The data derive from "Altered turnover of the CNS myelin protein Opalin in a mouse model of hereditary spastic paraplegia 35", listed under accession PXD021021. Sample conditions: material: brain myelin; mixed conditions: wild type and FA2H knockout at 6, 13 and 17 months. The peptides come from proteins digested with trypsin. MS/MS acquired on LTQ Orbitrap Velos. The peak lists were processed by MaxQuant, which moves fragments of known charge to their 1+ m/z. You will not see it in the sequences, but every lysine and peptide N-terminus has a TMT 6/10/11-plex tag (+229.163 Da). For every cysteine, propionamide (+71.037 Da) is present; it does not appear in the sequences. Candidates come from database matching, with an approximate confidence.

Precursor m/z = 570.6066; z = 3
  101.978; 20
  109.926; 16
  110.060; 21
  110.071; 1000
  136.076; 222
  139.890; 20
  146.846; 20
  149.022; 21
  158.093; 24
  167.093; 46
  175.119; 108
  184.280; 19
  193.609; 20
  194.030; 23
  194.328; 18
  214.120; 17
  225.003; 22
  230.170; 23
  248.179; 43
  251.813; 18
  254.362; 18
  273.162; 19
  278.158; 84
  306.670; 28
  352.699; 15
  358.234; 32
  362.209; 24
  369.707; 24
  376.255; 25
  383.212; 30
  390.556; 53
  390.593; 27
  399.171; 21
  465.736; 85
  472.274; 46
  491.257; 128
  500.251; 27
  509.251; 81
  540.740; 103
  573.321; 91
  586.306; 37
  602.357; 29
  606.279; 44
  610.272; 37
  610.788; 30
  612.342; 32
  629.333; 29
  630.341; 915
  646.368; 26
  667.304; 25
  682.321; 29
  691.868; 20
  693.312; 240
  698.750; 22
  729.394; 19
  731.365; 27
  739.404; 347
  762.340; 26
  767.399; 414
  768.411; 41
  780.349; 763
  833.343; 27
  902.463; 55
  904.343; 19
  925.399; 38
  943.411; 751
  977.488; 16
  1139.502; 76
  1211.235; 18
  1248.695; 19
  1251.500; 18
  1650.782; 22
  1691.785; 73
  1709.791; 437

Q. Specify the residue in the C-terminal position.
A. That is arginine (R).

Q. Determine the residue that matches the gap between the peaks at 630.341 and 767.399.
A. Difference 137.058, in line with histidine (H) (residue mass 137.059).

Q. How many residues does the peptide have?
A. Number of residues: 13.

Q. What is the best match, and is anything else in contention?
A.
  QNTGHYSSDNTTR - confident

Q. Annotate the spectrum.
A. 110.071 = H immonium, 136.076 = Y immonium, 158.093 = y1-NH3, 175.119 = y1, 230.170 = intact tag, 358.234 = b1, 465.736 = b6²⁺, 472.274 = b2, 491.257 = y4, 500.251 = b7-H2O²⁺, 509.251 = b7²⁺, 540.740 = y9²⁺, 573.321 = b3, 606.279 = y5, 630.341 = b4, 667.304 = b10²⁺, 693.312 = y6, 739.404 = a5, 762.340 = y7-H2O, 767.399 = b5, 780.349 = y7, 925.399 = y8-H2O, 943.411 = y8

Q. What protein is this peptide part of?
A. Tomoregulin-2 (Tmeff2, Q9QYM9), residues 356 to 368.

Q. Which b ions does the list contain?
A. b1, b2, b3, b4, b5, b6, b7 and b10.